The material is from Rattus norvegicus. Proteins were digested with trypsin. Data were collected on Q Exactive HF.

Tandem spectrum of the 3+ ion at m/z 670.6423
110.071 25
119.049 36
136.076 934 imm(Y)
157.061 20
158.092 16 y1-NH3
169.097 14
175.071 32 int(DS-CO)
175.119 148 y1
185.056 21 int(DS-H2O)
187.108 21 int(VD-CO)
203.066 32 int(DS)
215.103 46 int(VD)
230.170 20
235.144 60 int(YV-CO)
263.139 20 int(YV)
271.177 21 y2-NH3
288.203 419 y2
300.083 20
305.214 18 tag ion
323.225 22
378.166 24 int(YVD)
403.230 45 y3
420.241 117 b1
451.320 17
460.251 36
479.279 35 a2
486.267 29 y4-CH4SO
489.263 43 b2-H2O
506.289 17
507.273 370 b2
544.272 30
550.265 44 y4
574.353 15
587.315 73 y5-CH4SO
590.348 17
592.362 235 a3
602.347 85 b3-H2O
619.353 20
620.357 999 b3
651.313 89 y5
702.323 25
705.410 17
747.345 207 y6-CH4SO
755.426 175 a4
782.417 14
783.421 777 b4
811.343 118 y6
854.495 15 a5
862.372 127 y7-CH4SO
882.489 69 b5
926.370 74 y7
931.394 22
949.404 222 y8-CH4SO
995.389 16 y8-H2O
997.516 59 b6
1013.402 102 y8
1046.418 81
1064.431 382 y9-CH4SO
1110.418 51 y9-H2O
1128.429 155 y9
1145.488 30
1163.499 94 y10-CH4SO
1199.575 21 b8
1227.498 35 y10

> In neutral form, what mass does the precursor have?
By the relation M = (m/z − 1.00728) × 3, M is 2008.905 Da.

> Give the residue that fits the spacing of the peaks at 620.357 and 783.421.
Here the gap is 163.064, a match for tyrosine (Y) with its residue mass of 163.063.

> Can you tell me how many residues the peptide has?
It has 14 residues.

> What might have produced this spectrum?
(tmtpro)-DSLYVDSDC(cam)TM(ox)DIR
Estimated probability: 0.99

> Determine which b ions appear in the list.
b1, b2, b3, b4, b5, b6 and b8.